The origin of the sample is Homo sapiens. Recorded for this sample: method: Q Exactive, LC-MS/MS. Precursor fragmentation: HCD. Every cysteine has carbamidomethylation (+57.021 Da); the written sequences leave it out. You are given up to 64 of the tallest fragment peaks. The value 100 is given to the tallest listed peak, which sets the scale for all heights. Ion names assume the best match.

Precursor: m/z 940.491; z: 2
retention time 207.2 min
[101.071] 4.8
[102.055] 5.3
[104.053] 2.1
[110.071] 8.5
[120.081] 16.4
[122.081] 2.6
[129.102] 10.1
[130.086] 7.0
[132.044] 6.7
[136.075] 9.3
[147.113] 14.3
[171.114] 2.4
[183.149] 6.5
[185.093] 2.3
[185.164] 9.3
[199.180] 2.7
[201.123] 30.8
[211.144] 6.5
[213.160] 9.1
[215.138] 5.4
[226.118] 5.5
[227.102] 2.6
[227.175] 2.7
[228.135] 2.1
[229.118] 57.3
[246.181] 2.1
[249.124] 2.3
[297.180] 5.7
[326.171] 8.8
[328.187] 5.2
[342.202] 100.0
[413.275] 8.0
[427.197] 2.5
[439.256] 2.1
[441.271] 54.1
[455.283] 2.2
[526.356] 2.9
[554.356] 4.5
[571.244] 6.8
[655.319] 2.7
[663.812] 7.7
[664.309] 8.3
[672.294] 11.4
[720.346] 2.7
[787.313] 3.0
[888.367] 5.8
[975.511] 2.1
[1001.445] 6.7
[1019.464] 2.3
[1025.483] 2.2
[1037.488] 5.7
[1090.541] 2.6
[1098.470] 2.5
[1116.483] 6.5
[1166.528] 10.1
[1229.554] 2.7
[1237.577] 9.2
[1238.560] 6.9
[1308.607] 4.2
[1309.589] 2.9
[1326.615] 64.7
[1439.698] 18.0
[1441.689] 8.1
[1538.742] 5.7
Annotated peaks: 427.197 -> y4; 571.244 -> y6 +GS; 672.294 -> y7 +T; 787.313 -> y8 +D; 888.367 -> y9 +T; 1001.445 -> y10 +L; 1116.483 -> y11 +D; 1229.554 -> y12 +L; 1326.615 -> y13 +P; 663.812 -> y13++; 1439.698 -> y14 +L; 720.346 -> y14++; 1538.742 -> y15 +V; 229.118 -> b2 +DI; 342.202 -> b3 +L; 441.271 -> b4 +V; 554.356 -> b5 +L; 1098.470 -> y11-H2O; 1308.607 -> y13-H2O; 201.123 -> a2; 413.275 -> a4; 526.356 -> a5; 183.149 -> internal-LP-CO; 185.164 -> internal-LV-CO; 199.180 -> internal-IL-CO; 211.144 -> internal-LP; 213.160 -> internal-LV; 215.138 -> internal-LT; 227.175 -> internal-IL; 326.171 -> internal-PLD; 439.256 -> internal-LPLD; 102.055 -> imm(E); 110.071 -> imm(H); 664.309 -> y13++ 13C
Candidate sequences:
1) DILVLPLDLTDTGSHEAA - high
Elemental formula: C82H134N20O30; Calculated monoisotopic mass: 1878.9575 Da; Share of listed intensity explained: 75%; Bonds covered: 12 of 17; Taxon: Homo sapiens